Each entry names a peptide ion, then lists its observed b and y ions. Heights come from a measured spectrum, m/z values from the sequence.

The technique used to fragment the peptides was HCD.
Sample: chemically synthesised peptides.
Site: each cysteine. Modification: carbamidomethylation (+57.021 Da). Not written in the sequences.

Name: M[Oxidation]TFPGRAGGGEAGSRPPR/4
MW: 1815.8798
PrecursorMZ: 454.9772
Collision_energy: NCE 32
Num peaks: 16
175.1190 32 y1
249.0903 50 b2
272.1717 7 y2
369.2245 31 y3
370.7117 130 y7++
396.1588 11 b3
435.2330 5 y8++
442.2325 89 y14+++
446.2107 33 b9++
463.7438 8 y9++
474.5834 999 y15+++
492.2545 17 y10++
520.7653 18 y11++
523.6062 388 y16+++
556.2838 39 y12++
557.2888 159 y17+++

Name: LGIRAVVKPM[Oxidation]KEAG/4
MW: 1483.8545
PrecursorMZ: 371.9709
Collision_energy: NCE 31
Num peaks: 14
147.0764 114 y2
171.1128 53 b2
324.6547 326 y6++
388.7022 44 y7++
401.2289 22 y11+++
404.2140 116 y4
438.2364 92 y8++
438.9236 104 y12+++
440.2980 33 b4
457.9308 999 y13+++
523.2892 19 y10++
551.2494 40 y5
648.3021 316 y6
776.3971 28 y7

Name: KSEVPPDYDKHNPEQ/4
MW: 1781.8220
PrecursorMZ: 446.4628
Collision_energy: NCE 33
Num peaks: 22
147.0764 837 y1
173.0921 45 b3++
216.1343 125 b2
276.1190 35 y2
345.1768 324 b3
373.1718 381 y3
376.6879 35 y6++
434.2014 29 y7++
444.2453 999 b4
487.2147 86 y4
515.7331 115 y8++
516.2377 61 b9++
541.2980 137 b5
573.2465 140 y9++
621.7729 646 y10++
624.2736 33 y5
670.2993 152 y11++
752.3686 70 y6
753.3777 32 b7
867.3955 46 y7
1030.4589 31 y8
1145.4858 33 y9

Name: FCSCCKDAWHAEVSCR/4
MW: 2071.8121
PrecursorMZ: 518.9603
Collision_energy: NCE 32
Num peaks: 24
175.1190 101 y1
261.1287 18 y4++
308.1064 135 b2
422.1816 141 y3
429.6980 362 y7++
451.5038 50 b10+++
475.1829 21 b11+++
506.8907 63 y12+++
518.1971 19 b12+++
521.2501 248 y4
522.7376 38 y8++
558.2562 130 y9++
560.2343 97 y13+++
589.2449 899 y14+++
615.7697 168 y10++
642.5885 999 y15+++
650.2927 402 y5
679.8171 111 y11++
721.3298 683 y6
759.8325 168 y12++
839.8478 54 y13++
858.3887 149 y7
1044.4680 19 y8
1230.5320 17 y10